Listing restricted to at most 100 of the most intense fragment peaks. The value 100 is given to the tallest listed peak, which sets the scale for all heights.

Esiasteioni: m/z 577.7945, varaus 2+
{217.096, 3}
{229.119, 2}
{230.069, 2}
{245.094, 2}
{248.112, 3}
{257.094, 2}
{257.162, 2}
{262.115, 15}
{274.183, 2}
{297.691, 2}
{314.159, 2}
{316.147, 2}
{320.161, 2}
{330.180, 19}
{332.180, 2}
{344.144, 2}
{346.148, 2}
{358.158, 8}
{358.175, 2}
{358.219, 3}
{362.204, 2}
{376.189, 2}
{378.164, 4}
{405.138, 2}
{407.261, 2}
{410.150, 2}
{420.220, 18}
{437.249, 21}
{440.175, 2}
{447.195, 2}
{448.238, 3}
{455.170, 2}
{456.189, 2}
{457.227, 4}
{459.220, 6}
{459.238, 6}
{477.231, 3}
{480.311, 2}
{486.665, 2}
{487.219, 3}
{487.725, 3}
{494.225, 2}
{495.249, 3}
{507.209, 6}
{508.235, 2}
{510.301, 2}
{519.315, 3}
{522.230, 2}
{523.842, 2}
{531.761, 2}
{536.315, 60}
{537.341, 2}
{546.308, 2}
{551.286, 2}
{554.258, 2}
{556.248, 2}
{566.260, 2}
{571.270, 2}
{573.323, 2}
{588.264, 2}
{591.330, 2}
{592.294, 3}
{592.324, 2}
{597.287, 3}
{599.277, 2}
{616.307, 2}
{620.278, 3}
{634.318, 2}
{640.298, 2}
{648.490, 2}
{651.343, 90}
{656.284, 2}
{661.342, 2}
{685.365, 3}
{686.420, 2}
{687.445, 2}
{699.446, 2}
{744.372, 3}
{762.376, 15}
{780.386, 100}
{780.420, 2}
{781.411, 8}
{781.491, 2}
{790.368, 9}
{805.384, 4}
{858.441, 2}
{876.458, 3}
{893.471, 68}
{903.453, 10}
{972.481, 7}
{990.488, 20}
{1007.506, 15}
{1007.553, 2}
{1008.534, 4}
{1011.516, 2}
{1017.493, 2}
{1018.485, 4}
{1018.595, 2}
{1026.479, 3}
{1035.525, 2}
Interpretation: FNLEDVYVR, 99%
Chemical formula: C53H79N13O16; Monoisotopic mass: 1153.5768 Da; Backbone bonds with an ion: 7 of 8; Order taken from the database: V8-R9
Assigned peaks:
b2-17	245.09
y2-17	257.16
b2	262.12
y2	274.18
internal EDV	344.14
internal LED	358.16
b3-17	358.18
internal VYV	362.20
internal DVY	378.16
y3-17	420.22
y3	437.25
internal LEDV	457.23
internal DVYV	477.23
b4-17	487.22
y8-18^2+	495.25
internal EDVY	507.21
y4	536.32
y5-17	634.32
y5	651.34
y6-18	762.38
y6	780.39
y7-17	876.46
y7	893.47
y8-17	990.49
y8	1007.51

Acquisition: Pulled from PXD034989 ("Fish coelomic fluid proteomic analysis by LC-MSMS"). The study characterises the proteome of rainbow trout coelomic fluid and looks for proteins that explain why salmonid eggs stay viable after ovulation. Coelomic fluid from three salmonid species was compared with ovarian fluid from non-salmonid fishes. Rainbow trout coelomic fluid was also fractionated by gel filtration and anion exchange, and the fractions that preserved egg viability were analysed. Digest: trypsin. Measured on timsTOF Pro.